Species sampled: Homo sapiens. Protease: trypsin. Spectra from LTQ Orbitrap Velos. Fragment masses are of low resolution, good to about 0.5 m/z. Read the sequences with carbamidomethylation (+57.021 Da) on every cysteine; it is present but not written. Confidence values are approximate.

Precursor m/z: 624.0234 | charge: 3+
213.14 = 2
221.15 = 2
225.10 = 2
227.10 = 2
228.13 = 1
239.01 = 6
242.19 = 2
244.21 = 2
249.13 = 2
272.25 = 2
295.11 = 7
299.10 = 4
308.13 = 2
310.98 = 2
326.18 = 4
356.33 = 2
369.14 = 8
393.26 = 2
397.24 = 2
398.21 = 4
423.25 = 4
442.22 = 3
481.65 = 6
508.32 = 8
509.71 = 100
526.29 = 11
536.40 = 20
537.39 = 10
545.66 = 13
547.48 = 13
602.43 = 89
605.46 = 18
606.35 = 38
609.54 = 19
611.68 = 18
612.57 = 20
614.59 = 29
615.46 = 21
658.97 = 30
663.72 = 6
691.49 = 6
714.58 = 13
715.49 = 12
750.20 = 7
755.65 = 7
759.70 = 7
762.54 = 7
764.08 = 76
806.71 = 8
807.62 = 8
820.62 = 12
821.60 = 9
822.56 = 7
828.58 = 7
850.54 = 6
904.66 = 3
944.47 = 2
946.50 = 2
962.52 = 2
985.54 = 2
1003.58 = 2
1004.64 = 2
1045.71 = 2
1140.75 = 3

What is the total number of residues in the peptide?
Peptide length = 15 residues.

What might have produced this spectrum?
ETLPLLLQHLWQVNR[+10.0083] 99%

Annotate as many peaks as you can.
y2 299.10; y3 398.21; y4 526.29; y7 962.52; y7++ 481.65; y8++ 545.66; y9++ 602.43; y10++ 658.97; y12++ 764.08; y12+++ 509.71; y13++ 820.62; y13+++ 547.48; y4-H2O 508.32; b3-H2O 326.18; b4-H2O 423.25; b5-H2O 536.40; b7-H2O 762.54; b10-H2O 1140.75

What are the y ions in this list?
y2, y3, y4, y7, y8, y9, y10, y12 and y13.

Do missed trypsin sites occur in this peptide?
No, none.

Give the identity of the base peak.
The peak at m/z 509.71 is the ion y12+++, which here means the last 12 residues (PLLLQHLWQVNR), charge 3+.